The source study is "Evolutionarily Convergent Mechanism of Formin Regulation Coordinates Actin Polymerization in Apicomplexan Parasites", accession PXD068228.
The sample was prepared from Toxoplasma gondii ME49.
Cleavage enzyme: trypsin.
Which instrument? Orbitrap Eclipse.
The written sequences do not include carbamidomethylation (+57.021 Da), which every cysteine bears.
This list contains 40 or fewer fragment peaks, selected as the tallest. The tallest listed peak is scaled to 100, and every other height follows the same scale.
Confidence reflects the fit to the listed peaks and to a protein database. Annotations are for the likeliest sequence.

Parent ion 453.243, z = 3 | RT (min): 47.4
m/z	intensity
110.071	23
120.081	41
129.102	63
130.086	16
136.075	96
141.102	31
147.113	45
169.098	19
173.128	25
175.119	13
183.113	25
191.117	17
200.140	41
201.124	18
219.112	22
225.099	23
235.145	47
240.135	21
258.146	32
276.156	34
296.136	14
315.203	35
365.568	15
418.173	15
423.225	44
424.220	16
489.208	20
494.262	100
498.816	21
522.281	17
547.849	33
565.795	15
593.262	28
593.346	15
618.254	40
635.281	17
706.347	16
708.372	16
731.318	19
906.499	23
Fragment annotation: {"y1": 147.113, "y2": 276.156, "y3": 423.225, "y4": 494.262, "y8": 906.499, "y9++": 522.281, "y10++": 565.795, "y1-H2O": 129.102, "y1-NH3": 130.086, "y2-H2O": 258.146, "b6-NH3": 635.281, "b8-NH3++": 424.220, "a2": 200.140, "SHA internal": 296.136, "immonium H": 110.071, "immonium F": 120.081}
Call: NLSHAELVAFEK
Conf.: confident, 99%
Alternatives: n/a
Formula: C61H96N16O19; Calculated mass: 1356.7038 Da; Intensity explained: 46%; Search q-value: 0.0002; From protein: isoleucine--tRNA ligase (TGME49_207640, S8FC74); Measured neutral mass: 1356.707 Da; Residues the ladder does not order: N1-L2, A5-V8